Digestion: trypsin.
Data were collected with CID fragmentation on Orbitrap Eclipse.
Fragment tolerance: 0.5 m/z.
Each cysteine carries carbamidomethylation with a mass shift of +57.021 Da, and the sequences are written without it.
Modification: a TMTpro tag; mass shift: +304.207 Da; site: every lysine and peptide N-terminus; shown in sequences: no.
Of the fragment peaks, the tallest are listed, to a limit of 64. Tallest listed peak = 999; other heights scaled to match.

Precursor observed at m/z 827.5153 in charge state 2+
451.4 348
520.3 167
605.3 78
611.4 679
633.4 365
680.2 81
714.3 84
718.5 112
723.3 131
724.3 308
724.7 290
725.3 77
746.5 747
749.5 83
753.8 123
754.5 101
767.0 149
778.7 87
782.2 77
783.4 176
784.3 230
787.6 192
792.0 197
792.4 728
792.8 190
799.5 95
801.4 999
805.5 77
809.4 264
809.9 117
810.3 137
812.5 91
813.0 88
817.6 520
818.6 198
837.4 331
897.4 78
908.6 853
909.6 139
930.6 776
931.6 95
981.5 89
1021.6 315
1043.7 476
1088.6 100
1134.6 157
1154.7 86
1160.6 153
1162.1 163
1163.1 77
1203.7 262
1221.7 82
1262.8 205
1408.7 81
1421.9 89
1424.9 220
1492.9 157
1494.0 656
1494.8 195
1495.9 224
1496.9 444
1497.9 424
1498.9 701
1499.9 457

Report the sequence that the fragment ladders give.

Precursor neutral mass is 1653.016 Da (m/z 827.5153, charge state 2+).

y-ion ladder, read starting at the C-terminus, from H2O plus a proton (19.018):
y1 451.4: +432.4 = K(+304.21)
y2 611.4: +160.0 = C(+57.02)
y3 724.3: +112.9 = L/I
y4 837.4: +113.1 = L/I
y5 908.6: +71.2 = A
y6 1021.6: +113.0 = L/I
y7 1134.6: +113.0 = L/I
y8 1262.8: +128.2 = Q
MH+ minus the last y ion: 391.2 = S with the terminal +304.21

b ions in order from the N-terminus, measured from a proton (1.007):
b2 520.3: +519.3 = a gap that may be N + T, or Q + S, after taking off the terminal +304.21 (this step gives no order)
b3 633.4: +113.1 = L/I
b4 746.5: +113.1 = L/I
b5 817.6: +71.1 = A
b6 930.6: +113.0 = L/I
b7 1043.7: +113.1 = L/I
b8 1203.7: +160.0 = C(+57.02)
The gap from the last b ion to the whole peptide (MH+, less water) is 432.3, which corresponds to K(+304.21)

The match is SQLIALLCK (calculated mass 1653.014 Da). The masses do not tell L from I, so that choice is not read from the ladders.

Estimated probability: 99%
Fragment ions: y1 451.4, y2 611.4, y3 724.3, y4 837.4, y5 908.6, y6 1021.6, y7 1134.6, y8 1262.8, b2 520.3, b3 633.4, b4 746.5, b5 817.6, b6 930.6, b7 1043.7, b8 1203.7, b5-H2O 799.5, a3 605.3, a4 718.5, y5 isotope 909.6, b6 isotope 931.6